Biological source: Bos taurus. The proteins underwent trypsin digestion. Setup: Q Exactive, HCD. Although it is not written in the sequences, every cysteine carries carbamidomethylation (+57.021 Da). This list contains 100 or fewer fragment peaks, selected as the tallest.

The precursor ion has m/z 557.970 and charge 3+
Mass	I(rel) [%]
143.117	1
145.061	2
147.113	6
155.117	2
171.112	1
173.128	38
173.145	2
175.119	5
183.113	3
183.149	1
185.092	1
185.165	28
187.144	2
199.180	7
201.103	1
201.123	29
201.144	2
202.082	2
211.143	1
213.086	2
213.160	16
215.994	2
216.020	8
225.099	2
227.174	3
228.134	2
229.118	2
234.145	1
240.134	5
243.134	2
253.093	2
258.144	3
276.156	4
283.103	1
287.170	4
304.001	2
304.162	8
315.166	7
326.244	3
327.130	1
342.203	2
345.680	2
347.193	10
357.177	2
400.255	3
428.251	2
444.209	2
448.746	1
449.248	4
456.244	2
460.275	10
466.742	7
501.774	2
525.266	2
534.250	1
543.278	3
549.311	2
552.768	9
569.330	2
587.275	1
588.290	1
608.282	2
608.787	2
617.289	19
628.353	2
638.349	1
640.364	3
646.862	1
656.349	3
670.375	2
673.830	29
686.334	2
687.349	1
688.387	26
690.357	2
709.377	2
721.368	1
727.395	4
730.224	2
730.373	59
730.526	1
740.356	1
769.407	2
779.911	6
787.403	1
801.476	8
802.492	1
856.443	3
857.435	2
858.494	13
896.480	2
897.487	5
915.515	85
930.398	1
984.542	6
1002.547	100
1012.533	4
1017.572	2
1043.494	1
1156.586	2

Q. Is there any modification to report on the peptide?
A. Modifications to report: none.

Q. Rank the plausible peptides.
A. LVIIEGDLERTEER
Match confidence: 0.99
Close rivals: none close

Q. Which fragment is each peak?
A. 175.119 [y1]; 304.162 [y2]; 534.250 [y4]; 690.357 [y5]; 345.680 [y5 2+]; 466.742 [y7 2+]; 552.768 [y9 2+]; 617.289 [y10 2+]; 673.830 [y11 2+]; 730.373 [y12 2+]; 779.911 [y13 2+]; 213.160 [b2]; 326.244 [b3]; 608.282 [y10-H2O 2+]; 721.368 [y12-H2O 2+]; 185.165 [a2]; 608.787 [y10-H2O 2+ iso1]
Probably mixed in: ISGGLEVLAEK, 2+, precursor 558.32. Ions: 147.113 [y1]; 201.123 [b2]; 258.144 [b3]; 276.156 [y2]; 315.166 [b4]; 347.193 [y3]; 428.251 [b5]; 460.275 [y4]; 688.387 [y6]; 801.476 [y7]; 858.494 [y8]; 915.515 [y9]; 1002.547 [y10]